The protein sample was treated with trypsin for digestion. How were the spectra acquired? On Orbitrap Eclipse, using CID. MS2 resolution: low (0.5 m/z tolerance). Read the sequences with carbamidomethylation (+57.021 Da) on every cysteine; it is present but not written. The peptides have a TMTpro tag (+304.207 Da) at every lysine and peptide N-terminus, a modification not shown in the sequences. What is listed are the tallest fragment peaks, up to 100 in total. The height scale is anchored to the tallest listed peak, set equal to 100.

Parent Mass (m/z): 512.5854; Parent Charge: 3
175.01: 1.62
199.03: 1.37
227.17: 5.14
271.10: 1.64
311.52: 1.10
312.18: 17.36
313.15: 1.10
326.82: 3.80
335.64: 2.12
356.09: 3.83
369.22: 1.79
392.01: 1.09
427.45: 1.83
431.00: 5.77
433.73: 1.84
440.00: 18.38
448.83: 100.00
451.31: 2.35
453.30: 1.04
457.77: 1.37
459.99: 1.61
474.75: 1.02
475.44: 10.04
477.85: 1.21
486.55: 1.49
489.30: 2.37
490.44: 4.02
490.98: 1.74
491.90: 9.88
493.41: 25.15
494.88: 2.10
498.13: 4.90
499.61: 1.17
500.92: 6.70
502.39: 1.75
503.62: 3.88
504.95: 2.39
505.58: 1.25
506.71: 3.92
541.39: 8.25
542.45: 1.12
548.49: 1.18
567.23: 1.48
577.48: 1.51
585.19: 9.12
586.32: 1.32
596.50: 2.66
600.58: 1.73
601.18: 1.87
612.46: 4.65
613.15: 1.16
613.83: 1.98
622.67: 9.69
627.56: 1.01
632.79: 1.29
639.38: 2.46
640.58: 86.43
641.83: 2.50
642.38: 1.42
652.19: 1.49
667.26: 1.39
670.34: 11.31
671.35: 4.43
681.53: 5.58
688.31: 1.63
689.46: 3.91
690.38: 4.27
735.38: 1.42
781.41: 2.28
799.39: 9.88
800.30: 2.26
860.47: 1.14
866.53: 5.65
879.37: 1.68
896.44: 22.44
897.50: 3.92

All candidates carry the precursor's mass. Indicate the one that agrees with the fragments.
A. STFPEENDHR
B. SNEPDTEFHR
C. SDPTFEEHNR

Choose A, STFPEENDHR. Matches (b and y ions) = 15 for A, 7 for B and 3 for C.

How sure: 99%
Annotated peaks: {"y2": 312.18, "y5²⁺": 335.64, "y7-H2O²⁺": 440.00, "y7²⁺": 448.83, "b2-H2O": 475.44, "b6-H2O²⁺": 489.30, "b2": 493.41, "y4": 541.39, "y4 M+1": 542.45, "a3": 612.46, "b3": 640.58, "y5": 670.34, "y5 M+1": 671.35, "b9²⁺": 681.53, "y6-H2O": 781.41, "y6": 799.39, "y6 M+1": 800.30, "b5": 866.53, "y7": 896.44, "y7 M+1": 897.50}